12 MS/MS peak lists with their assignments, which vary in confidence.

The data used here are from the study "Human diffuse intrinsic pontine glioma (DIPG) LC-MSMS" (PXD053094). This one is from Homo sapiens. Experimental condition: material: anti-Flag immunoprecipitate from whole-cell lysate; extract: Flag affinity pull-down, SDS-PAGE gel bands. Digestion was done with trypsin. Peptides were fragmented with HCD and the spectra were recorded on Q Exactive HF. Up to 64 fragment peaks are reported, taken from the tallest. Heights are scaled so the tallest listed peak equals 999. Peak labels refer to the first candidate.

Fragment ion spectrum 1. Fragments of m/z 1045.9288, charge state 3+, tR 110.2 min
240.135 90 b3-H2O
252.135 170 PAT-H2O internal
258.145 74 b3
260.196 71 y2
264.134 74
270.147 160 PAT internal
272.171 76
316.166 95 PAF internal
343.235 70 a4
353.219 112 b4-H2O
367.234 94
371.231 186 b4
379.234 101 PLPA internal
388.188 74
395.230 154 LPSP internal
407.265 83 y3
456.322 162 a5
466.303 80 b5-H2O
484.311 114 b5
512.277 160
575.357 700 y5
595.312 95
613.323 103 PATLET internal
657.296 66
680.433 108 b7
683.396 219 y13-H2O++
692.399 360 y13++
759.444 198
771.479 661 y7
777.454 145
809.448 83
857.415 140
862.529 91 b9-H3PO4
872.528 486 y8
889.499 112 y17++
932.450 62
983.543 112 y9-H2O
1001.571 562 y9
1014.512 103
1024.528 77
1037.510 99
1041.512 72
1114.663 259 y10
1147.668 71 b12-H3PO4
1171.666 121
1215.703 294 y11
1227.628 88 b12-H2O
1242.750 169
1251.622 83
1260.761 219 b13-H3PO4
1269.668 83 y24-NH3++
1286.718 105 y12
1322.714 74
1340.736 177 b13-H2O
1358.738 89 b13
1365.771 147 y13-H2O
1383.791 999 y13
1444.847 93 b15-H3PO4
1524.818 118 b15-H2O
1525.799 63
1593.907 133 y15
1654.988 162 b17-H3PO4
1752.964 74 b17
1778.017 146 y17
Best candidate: LGSLLPVLS(ph)PTSLPSPLPATLETPVPAFLK
Est. probability: 85%
Other candidates: none of these, probability 15%

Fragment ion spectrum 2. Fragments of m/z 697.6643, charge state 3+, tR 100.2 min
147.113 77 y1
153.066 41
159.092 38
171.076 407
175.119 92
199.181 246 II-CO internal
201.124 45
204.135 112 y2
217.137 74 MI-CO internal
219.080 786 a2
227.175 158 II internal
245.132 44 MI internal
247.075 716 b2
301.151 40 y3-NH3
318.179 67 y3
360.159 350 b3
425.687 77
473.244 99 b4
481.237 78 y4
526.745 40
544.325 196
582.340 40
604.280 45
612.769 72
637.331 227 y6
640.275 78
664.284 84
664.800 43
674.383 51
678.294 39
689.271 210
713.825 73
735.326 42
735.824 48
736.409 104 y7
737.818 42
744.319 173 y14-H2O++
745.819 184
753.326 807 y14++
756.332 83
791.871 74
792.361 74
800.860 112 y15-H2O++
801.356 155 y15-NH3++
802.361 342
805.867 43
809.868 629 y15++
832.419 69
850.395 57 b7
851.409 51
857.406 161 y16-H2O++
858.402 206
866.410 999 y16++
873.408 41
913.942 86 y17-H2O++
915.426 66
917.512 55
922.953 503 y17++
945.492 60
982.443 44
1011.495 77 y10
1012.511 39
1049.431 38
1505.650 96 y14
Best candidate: DMIILPEMVGSMVGVYNGK and a potassium ion in place of a proton (+37.956 Da), position not fixed by the fragments
Est. probability: 90%

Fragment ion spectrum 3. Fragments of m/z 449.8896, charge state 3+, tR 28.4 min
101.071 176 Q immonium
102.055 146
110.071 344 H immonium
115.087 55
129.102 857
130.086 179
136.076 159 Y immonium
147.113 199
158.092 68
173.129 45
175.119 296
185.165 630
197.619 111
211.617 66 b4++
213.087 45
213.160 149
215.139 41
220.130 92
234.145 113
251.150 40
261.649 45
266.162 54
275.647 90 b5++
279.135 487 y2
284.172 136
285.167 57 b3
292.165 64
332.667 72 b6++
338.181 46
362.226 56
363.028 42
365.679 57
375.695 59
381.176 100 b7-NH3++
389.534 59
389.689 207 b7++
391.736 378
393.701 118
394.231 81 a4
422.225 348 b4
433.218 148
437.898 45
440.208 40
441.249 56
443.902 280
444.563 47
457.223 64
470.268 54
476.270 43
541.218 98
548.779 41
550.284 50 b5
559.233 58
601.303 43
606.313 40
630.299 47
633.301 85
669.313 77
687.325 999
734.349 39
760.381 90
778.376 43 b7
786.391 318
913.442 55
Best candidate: R(me)GGHQNNYKPY
Est. probability: 85%
Other candidates: none of these, probability 15%

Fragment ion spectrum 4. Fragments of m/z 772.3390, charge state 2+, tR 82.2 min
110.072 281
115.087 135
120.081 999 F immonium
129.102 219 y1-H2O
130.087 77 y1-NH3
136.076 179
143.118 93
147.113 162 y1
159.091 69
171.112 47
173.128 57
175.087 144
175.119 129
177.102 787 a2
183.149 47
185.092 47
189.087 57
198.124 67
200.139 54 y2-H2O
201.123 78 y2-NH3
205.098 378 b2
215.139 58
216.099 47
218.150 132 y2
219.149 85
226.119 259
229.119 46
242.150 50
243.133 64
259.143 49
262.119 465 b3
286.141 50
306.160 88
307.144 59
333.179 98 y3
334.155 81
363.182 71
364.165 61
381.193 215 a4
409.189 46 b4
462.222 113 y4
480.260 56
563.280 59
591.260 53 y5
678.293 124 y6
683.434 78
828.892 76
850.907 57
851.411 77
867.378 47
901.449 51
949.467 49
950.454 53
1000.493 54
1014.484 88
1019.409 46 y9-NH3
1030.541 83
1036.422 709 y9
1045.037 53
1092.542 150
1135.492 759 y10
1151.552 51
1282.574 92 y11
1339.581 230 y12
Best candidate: GFGFVD(-h2o)FNSEEDAK
Est. probability: 85%
Other candidates: none of these, probability 15%

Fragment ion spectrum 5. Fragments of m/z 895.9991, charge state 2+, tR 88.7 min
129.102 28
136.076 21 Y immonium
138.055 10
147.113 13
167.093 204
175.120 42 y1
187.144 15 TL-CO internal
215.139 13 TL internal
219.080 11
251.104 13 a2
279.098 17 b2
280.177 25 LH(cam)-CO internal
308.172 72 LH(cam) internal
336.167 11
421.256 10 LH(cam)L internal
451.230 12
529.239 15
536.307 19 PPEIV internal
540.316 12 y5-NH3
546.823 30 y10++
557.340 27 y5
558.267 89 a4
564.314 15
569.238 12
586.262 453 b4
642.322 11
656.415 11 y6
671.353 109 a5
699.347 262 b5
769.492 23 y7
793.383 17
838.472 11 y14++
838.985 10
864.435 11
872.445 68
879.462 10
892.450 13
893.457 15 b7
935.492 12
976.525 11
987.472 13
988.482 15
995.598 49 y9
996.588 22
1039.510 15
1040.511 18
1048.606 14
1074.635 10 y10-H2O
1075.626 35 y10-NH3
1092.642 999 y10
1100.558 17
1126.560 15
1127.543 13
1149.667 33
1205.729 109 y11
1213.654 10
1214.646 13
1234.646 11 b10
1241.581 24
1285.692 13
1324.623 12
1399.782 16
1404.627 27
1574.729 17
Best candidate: DYLH(cam)LPPEIVPATLR
Est. probability: 70%
Other candidates: none of these, probability 30%

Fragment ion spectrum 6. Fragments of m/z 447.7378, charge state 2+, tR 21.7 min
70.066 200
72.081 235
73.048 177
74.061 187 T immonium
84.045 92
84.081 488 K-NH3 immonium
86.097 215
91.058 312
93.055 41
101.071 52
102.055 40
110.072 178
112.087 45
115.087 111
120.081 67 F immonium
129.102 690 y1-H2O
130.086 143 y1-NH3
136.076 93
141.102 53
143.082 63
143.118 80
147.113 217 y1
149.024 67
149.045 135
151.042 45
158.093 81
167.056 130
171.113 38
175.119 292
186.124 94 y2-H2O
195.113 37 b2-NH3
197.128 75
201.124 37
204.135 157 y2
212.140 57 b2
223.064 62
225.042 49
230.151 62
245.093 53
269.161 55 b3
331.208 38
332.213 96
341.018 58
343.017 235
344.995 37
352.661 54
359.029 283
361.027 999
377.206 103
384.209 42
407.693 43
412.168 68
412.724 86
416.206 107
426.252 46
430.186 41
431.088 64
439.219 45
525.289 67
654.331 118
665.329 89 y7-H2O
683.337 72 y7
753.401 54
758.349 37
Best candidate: T(-h2o)KGTSSFGK
Est. probability: 35%
Other candidates: none of these, probability 65%

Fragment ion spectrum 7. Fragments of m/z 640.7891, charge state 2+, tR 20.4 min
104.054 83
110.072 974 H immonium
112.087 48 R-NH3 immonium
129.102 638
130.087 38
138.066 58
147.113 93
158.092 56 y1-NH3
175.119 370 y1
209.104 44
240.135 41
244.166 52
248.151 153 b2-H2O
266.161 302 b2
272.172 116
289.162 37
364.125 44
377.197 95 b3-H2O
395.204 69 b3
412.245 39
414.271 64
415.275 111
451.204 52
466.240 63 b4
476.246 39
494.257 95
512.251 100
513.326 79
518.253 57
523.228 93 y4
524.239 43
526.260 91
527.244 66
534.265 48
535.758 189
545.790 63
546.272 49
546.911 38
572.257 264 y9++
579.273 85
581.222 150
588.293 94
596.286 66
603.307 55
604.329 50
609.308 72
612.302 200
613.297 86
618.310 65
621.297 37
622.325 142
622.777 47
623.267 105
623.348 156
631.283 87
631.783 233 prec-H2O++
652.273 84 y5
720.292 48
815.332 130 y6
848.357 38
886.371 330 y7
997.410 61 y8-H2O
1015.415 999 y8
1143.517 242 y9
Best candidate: HKEAYEC(pam)SSR
Est. probability: 70%
Other candidates: none of these, probability 30%

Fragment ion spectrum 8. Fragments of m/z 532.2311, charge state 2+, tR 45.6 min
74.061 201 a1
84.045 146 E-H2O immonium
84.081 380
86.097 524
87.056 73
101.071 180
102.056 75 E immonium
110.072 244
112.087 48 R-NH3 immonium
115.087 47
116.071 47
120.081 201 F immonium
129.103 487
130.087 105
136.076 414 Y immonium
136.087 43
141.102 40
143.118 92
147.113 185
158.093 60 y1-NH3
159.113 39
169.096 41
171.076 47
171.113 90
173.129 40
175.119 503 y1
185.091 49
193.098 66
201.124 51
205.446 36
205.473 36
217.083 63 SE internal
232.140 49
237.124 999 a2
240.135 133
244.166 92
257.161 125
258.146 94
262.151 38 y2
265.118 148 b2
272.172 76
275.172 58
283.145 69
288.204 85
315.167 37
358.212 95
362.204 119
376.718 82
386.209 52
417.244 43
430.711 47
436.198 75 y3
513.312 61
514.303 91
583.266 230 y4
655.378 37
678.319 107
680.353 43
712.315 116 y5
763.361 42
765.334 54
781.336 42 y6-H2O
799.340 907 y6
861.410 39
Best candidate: TYSEFC(pam)SR
Est. probability: 90%

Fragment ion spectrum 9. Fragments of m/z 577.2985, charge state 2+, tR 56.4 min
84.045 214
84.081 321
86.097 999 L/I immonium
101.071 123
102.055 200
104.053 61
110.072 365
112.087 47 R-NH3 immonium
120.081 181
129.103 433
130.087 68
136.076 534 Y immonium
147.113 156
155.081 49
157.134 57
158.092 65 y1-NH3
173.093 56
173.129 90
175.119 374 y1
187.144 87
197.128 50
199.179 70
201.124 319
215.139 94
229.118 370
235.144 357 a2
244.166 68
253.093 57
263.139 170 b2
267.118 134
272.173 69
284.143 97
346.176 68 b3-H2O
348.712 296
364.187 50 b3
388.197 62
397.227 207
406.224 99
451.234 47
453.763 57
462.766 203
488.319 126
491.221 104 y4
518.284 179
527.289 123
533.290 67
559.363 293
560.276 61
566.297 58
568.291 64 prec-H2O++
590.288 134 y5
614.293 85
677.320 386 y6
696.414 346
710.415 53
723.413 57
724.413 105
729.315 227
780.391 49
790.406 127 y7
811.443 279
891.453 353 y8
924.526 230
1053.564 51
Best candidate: VYTLSVSGD(cam)R
Est. probability: 70%
Other candidates: none of these, probability 30%

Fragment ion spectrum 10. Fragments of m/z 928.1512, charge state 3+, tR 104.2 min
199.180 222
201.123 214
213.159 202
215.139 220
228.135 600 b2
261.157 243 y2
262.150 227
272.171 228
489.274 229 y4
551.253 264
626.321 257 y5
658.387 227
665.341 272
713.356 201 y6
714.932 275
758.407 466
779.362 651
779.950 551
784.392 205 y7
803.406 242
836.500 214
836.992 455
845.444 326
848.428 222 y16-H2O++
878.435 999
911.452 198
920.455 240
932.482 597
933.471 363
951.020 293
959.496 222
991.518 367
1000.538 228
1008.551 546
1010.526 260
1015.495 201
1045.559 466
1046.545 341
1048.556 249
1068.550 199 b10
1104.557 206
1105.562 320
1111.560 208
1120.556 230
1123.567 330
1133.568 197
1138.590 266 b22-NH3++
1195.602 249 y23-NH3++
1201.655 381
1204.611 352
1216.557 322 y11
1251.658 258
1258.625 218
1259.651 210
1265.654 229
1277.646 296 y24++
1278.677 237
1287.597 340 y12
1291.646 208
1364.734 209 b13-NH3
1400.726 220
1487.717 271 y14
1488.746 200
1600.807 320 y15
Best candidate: VQFAEALATHILSLATEMAASHLDNK selected as M+1
Est. probability: 90%

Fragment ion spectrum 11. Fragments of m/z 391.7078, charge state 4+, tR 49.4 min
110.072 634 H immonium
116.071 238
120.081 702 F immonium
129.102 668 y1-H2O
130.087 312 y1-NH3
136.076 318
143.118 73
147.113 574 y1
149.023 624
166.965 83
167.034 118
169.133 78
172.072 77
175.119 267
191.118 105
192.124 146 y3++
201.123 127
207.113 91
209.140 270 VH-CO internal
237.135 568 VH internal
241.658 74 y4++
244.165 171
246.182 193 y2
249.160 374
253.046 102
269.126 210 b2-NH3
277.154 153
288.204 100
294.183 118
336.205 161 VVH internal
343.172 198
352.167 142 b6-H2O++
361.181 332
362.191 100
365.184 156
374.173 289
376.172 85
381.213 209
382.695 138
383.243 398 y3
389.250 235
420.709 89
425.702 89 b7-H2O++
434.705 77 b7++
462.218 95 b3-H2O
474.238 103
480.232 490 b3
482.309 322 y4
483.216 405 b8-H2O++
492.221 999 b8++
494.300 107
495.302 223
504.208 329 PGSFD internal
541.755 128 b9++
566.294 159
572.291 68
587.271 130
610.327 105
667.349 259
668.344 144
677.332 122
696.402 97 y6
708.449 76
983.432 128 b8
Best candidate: ERH(cam)PGSFDVVHVK
Est. probability: 25%
Other candidates: E(cam)RHPGSFDVVHVK, probability 25%; (cam)-ERHPGSFDVVHVK, probability 20%; none of these, probability 30%
Positional isomers that this scan does not fully resolve.

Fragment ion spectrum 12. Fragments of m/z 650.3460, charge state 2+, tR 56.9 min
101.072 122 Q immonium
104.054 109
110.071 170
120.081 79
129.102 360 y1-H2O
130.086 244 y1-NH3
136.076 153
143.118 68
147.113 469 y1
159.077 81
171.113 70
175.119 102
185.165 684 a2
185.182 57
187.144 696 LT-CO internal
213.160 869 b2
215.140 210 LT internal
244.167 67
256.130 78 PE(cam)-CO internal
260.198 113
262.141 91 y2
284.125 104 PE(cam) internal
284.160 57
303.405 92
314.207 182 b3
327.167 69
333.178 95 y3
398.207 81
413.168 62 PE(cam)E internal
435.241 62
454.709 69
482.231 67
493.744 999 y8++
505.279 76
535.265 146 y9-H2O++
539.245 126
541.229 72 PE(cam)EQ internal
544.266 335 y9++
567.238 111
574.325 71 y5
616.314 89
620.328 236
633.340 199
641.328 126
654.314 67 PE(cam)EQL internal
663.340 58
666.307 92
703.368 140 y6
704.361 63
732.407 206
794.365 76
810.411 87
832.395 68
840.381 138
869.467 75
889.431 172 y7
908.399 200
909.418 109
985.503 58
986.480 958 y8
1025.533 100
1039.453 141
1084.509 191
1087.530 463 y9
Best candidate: VLTPE(cam)EQLADK
Est. probability: 70%
Other candidates: none of these, probability 30%